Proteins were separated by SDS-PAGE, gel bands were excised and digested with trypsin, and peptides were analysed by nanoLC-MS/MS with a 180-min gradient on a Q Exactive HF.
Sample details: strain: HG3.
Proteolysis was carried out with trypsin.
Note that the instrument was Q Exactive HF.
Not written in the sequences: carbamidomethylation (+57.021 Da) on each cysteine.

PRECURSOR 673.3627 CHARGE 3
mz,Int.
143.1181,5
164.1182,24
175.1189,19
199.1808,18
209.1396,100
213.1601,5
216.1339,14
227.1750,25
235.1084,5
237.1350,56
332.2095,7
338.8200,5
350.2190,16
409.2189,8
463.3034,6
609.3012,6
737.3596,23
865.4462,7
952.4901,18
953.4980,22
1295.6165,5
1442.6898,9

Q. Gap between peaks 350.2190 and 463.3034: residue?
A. Delta = 113.0844; match: leucine or isoleucine (L/I) (residue mass 113.0841).

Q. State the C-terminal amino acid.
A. Arginine, i.e. R.

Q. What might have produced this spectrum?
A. HVLIIFDDLSKQAEAYR
Reliability: 99%

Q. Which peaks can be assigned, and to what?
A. 175.1189 y1; 409.2189 y3; 609.3012 y5; 737.3596 y6; 865.4462 y7; 952.4901 y8; 1295.6165 y11; 1442.6898 y12; 237.1350 b2; 350.2190 b3; 463.3034 b4; 953.4980 b8; 332.2095 b3-H2O; 209.1396 a2; 199.1808 internal LI-CO; 213.1601 internal VL; 216.1339 internal SK; 227.1750 internal LI; 235.1084 internal AY

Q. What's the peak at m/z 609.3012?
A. At m/z 609.3012: y5, corresponding to the last 5 residues (AEAYR), charge 1+.